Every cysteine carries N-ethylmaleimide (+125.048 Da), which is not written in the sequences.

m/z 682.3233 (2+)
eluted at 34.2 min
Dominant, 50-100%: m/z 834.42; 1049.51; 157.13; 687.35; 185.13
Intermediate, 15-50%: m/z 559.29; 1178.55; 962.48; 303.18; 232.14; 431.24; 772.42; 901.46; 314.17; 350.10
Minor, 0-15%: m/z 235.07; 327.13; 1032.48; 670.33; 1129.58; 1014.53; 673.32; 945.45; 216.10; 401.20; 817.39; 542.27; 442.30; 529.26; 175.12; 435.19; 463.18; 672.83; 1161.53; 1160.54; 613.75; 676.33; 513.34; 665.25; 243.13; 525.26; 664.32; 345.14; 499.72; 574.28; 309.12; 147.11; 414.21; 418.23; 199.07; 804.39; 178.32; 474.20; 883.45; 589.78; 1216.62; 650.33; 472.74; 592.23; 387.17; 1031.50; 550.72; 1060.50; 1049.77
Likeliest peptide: M(ox)SDIEGSDAPVVK (confidence 99%)
Monoisotopic mass: 1362.6337 Da | Precursor mass error: -1.2 ppm | Intensity explained: 16% | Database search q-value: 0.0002
Fragment ions: {"147.11": "y1", "442.30": "y4", "513.34": "y5", "772.42": "y8", "901.46": "y9", "1014.53": "y10", "1129.58": "y11", "235.07": "b2", "350.10": "b3", "463.18": "b4", "592.23": "b5", "883.45": "y9-H2O", "435.19": "a4", "673.32": "prec-H2O++"}
Apparently also in the isolation window: ALESQFQQQAGR, 2+, precursor 681.84. Ions: y1 175.12, b2 185.13, y2 232.14, y3 303.18, b3 314.17, b4 401.20, y4 431.24, b5 529.26, y5 559.29, b6 676.33, y6 687.35, b7 804.39, y7 834.42, y8 962.48, y9 1049.51, b9 1060.50, y10 1178.55

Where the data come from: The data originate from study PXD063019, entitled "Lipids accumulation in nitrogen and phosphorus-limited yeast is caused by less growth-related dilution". The study's record names Yarrowia lipolytica and Rhodotorula toruloides. Conditions of this sample: strain: IFO0880; material: cells; method: label-free data-dependent acquisition, Orbitrap Fusion Lumos. Digestion protease: trypsin. The technique used to fragment the peptides was HCD.